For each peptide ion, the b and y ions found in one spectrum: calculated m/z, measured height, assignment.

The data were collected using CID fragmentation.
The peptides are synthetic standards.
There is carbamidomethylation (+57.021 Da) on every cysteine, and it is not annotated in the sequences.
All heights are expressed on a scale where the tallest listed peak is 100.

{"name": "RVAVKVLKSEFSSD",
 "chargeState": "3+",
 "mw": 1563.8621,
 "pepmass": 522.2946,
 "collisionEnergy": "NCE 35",
 "mzs": [672.90, 716.42, 629.39, 554.38, 555.85, 221.08, 327.21, 327.23, 426.28, 447.82, 383.77, 912.43, 455.18, 506.25, 456.72, 799.35, 491.33, 308.11, 653.45, 766.53, 1011.50, 655.35, 671.25, 894.62, 570.30, 277.69, 584.22, 256.18, 400.18, 981.66, 1139.59, 1110.70, 1257.77],
 "intensities": [100, 89, 46, 27, 22, 21, 18, 18, 18, 16, 14, 14, 12, 10, 10, 9, 6, 6, 6, 5, 4, 3, 3, 3, 2, 1, 1, 1, 1, 1, 1, 1, 1],
 "ann": ["b12 2+", "b13 2+", "b11 2+", "b5", "b10 2+", "y2", "b3", "b6 2+", "b4", "b8 2+", "b7 2+", "y8", "y4", "y9 2+", "y8 2+", "y7", "b9 2+", "y3", "b6", "b7", "y9", "y12 2+", "y6", "b8", "y10 2+", "b5 2+", "y5", "b2", "y7 2+", "b9", "y10", "b10", "b11"]}

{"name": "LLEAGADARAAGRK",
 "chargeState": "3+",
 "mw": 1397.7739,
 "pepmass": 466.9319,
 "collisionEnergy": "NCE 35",
 "mzs": [486.77, 227.18, 365.23, 643.35, 356.22, 427.26, 422.74, 458.26, 670.34, 449.24, 484.28, 484.76, 431.27, 555.31, 626.84, 360.24, 502.31, 729.45, 520.28, 329.71, 522.29, 658.41, 741.38, 147.11, 548.79, 251.66, 216.14, 844.47, 152.11, 968.52, 897.48, 972.53],
 "intensities": [100, 67, 67, 46, 18, 17, 13, 13, 12, 9, 3, 3, 2, 2, 1, 1, 1, 1, 1, 1, 1, 1, 1, 1, 1, 1, 1, 1, 1, 1, 1, 1],
 "ann": ["y10 2+", "b2", "y7 2+", "y13 2+", "b3", "b4", "y8 2+", "y9 2+", "b7", "b9 2+", "b5", "b10 2+", "y4", "b6", "b13 2+", "y3", "y5", "y7", "b11 2+", "y6 2+", "y11 2+", "y6", "b8", "y1", "b12 2+", "y5 2+", "y4 2+", "y8", "y2 2+", "b10", "b9", "y10"]}

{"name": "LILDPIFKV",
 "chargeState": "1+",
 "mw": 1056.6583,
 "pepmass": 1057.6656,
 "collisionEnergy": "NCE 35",
 "mzs": [603.39, 812.49, 665.42, 940.59, 831.50, 718.41, 552.34, 393.25, 455.29, 506.33, 944.58, 340.26],
 "intensities": [100, 40, 19, 13, 10, 9, 8, 8, 5, 2, 1, 1],
 "ann": ["y5", "b7", "b6", "b8", "y7", "y6", "b5", "y3", "b4", "y4", "y8", "b3"]}

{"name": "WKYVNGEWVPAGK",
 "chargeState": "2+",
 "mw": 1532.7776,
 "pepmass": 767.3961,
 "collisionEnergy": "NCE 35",
 "mzs": [1162.57, 372.22, 1219.61, 957.48, 1056.55, 674.36, 843.44, 478.24, 577.31, 657.37, 315.18, 471.29, 877.42, 1063.50, 748.38, 1330.66, 691.36, 786.41, 665.83, 275.17, 479.24, 1259.62, 1387.68, 630.31, 610.31, 532.25, 1347.71, 329.19, 393.71, 439.21, 422.22],
 "intensities": [100, 92, 90, 42, 41, 28, 24, 19, 18, 17, 16, 11, 10, 10, 10, 7, 7, 6, 5, 5, 4, 4, 4, 3, 2, 2, 2, 1, 1, 1, 1],
 "ann": ["b9", "y4", "y11", "y9", "y10", "y12 2+", "y8", "b3", "b4", "y6", "b2", "y5", "b7", "b8", "b6", "b11", "b5", "y7", "b11 2+", "y3", "y9 2+", "b10", "b12", "b10 2+", "y11 2+", "b8 2+", "y12", "y6 2+", "y7 2+", "b7 2+", "y8 2+"]}

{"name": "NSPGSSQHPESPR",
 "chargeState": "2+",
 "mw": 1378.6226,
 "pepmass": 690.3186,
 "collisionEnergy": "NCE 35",
 "mzs": [589.78, 585.30, 795.34, 722.36, 633.30, 1178.55, 359.20, 1021.43, 937.45, 850.42, 1081.50, 1024.48, 272.17, 1108.47, 658.28, 512.74, 541.25, 488.25, 892.39, 469.23, 530.22, 443.19, 299.14, 356.16, 202.08, 1205.52, 603.26, 398.17, 511.22, 1265.59],
 "intensities": [100, 43, 20, 12, 10, 6, 6, 5, 5, 3, 3, 2, 2, 2, 2, 1, 1, 1, 1, 1, 1, 1, 1, 1, 1, 1, 1, 1, 1, 1],
 "ann": ["y11 2+", "y5", "b8", "y6", "y12 2+", "y11", "y3", "b10", "y8", "y7", "y10", "y9", "y2", "b11", "b7", "y9 2+", "y10 2+", "y4", "b9", "y8 2+", "b6", "b5", "b3", "b4", "b2", "b12", "b12 2+", "b8 2+", "b10 2+", "y12"]}

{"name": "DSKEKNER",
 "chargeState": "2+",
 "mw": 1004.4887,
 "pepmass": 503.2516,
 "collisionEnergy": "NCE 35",
 "mzs": [445.74, 675.34, 402.22, 546.30, 418.20, 460.20, 175.12, 831.38, 588.30, 803.44, 416.20, 331.16, 304.16, 702.34, 338.17, 203.07, 230.61, 890.47],
 "intensities": [100, 31, 22, 21, 16, 12, 8, 6, 4, 3, 3, 2, 1, 1, 1, 1, 1, 1],
 "ann": ["y7 2+", "y5", "y6 2+", "y4", "y3", "b4", "y1", "b7", "b5", "y6", "b7 2+", "b3", "y2", "b6", "y5 2+", "b2", "b4 2+", "y7"]}